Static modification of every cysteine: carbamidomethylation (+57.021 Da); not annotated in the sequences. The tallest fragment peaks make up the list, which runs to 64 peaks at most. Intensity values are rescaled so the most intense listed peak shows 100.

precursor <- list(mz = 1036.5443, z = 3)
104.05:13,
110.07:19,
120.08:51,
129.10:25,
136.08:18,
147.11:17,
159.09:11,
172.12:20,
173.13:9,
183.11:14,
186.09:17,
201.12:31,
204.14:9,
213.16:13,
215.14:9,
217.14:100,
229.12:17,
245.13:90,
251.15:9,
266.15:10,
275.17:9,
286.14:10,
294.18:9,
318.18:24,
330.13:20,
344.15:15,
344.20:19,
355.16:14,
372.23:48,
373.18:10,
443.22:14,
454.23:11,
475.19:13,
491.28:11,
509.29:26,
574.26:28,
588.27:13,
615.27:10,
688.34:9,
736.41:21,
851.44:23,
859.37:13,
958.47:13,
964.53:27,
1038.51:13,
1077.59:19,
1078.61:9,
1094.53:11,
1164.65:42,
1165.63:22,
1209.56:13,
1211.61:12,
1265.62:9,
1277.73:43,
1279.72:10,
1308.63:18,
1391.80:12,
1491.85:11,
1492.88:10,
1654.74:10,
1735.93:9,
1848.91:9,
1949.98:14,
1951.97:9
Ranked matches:
1. MLVDDIGDVTVTNDGATILSLLDVQHPAGK | 99%
Modified residues: none
Precursor mass error: +8.2 ppm
Intensity explained: 62%
Cleavages seen: 16 of 29
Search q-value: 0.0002
Protein match: T-complex protein 1 subunit alpha (TCP1, Q59QB7)
Protein positions: 49-78
Protein's organism: Candida albicans
Measured neutral mass: 3106.611 Da
Order not fixed by the main ion series: M1-L2, I6-V9, T10-A16, T17-I18, V24-Q25
Peak annotations: [(217.14, "a2"), (245.13, "b2"), (372.23, "y4"), (1277.73, "y12"), (1164.65, "y11"), (201.12, "int(VT)"), (574.26, "b5"), (964.53, "y9"), (509.29, "y5"), (129.10, "y1-H2O"), (851.44, "y8"), (736.41, "y7"), (330.13, "int(VDD)"), (110.07, "imm. H"), (344.20, "b3"), (1077.59, "y10"), (229.12, "int(DI)"), (147.11, "y1"), (344.15, "int(DDI)"), (443.22, "int(LVDD)"), (183.11, "int(VT-H2O)"), (104.05, "imm. M"), (213.16, "int(LV)"), (958.47, "b9"), (1491.85, "y14"), (286.14, "int(DIG)"), (173.13, "int(VT-CO)"), (204.14, "y2"), (215.14, "int(TI)"), (275.17, "y3")]

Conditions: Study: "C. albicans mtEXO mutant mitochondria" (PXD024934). The sample originates from Candida albicans. Sample conditions: material: isolated mitochondria; extract: FASP trypsin digest. Proteins were subjected to digestion with trypsin. The instrument was LTQ Orbitrap Elite, and the fragmentation method was HCD.